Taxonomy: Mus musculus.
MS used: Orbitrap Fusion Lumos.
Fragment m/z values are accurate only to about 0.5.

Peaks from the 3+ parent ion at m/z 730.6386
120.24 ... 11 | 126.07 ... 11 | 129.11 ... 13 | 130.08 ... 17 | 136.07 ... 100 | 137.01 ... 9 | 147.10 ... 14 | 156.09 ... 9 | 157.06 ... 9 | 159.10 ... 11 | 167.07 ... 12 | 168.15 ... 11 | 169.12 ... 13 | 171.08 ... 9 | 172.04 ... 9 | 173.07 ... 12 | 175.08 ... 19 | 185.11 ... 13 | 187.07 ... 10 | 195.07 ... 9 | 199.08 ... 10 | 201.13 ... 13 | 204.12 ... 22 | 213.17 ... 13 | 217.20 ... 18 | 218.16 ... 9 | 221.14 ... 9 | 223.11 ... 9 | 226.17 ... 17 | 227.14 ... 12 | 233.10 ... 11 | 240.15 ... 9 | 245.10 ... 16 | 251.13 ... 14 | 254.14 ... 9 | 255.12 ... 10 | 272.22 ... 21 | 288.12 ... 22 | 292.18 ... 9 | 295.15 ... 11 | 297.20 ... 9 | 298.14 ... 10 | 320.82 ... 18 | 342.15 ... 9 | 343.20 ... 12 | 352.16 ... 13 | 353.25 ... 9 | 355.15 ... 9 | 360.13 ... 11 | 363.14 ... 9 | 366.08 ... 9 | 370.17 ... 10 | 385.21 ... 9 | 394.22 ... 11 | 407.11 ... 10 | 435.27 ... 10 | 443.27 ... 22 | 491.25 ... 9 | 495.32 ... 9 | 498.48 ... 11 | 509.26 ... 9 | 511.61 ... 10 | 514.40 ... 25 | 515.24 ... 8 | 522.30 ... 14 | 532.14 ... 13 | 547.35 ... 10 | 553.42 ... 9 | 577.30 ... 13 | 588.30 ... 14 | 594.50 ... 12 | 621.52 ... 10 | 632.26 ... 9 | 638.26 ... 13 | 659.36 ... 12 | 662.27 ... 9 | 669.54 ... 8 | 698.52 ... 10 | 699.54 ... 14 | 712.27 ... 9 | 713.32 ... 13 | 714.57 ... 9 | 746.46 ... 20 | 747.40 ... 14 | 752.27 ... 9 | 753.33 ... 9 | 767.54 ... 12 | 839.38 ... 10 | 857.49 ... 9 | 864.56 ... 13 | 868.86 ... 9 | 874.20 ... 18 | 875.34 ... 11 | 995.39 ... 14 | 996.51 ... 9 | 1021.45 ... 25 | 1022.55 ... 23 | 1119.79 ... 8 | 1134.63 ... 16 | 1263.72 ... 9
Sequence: YSFDGDY(ph)GALFQSHSYPR, 0.90 or YS(ph)FDGDYGALFQSHSYPR, 0.05
Positional isomers that this scan does not fully resolve.
PTMs: phosphorylation on Y7; Elemental formula: C97H129N24O33P; Monoisotopic mass: 2188.8891 Da; Bonds covered: 11 of 17; From protein: Leucine-rich repeat and fibronectin type III domain-containing protein 1 (Lrfn1, Q2WF71); Location: 699-716; Protein's organism: Mus musculus
Fragment annotation (best match): 136.07 imm(Y) | 1021.45 y8 | 272.22 y2 | 746.46 y6 | 175.08 y1 | 1134.63 y9 | 522.30 y4 | 251.13 b2 | 659.36 y5 | 233.10 b2-H2O | 120.24 imm(F) | 435.27 y3 | 370.17 a3 | 839.38 y14^2+ | 223.11 a2 | 753.33 y12^2+ | 254.14 y2-H2O